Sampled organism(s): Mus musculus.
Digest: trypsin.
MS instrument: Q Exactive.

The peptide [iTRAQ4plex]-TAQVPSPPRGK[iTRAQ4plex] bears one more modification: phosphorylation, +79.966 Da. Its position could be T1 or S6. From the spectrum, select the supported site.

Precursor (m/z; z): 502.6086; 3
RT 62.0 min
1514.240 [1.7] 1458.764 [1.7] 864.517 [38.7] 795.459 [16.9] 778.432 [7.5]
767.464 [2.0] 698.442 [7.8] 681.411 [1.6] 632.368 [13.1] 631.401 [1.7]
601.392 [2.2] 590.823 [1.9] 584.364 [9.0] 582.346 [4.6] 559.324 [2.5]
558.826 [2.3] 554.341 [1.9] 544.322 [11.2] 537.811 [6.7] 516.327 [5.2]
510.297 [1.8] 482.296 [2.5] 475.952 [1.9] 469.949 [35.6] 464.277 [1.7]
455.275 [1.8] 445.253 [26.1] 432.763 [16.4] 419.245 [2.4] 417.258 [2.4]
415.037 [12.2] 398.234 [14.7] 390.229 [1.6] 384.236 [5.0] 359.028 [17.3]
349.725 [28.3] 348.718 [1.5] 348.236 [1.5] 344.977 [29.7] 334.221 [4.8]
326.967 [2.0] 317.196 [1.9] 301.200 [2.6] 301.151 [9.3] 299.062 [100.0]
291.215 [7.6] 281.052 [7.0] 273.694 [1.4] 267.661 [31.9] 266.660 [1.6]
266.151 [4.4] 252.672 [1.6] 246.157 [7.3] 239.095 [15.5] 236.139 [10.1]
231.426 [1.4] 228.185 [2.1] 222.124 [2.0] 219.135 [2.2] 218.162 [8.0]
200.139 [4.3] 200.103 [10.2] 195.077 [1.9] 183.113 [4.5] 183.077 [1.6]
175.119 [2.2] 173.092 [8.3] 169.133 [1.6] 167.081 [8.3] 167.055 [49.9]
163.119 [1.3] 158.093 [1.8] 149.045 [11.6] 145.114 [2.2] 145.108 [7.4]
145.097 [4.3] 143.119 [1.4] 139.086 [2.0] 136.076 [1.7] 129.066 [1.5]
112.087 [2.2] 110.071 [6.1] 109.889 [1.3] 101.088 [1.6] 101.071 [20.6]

When tested against b1 at 246.157, b3 at 445.253 and b4 at 544.322, the placement at S6 holds and the placement at T1 does not. Site = S6; peptide = [iTRAQ4plex]-TAQVPS[Phospho]PPRGK[iTRAQ4plex].

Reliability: secure
Assignments: [(864.517, "y7-H3PO4"), (469.949, "parent-H3PO4^3"), (349.725, "y5^2"), (445.253, "b3"), (101.071, "immonium Q"), (432.763, "y7-H3PO4^2"), (544.322, "b4"), (584.364, "y4-NH3"), (218.162, "a1"), (698.442, "y5"), (291.215, "y1"), (145.108, "cleaved tag"), (246.157, "b1"), (516.327, "a4"), (384.236, "y6-H3PO4^2"), (301.200, "y4^2"), (482.296, "y8-H3PO4^2"), (417.258, "a3"), (112.087, "immonium R-NH3"), (601.392, "y4"), (767.464, "y6-H3PO4"), (317.196, "b2"), (252.672, "y3^2"), (681.411, "y5-NH3"), (348.236, "y2")]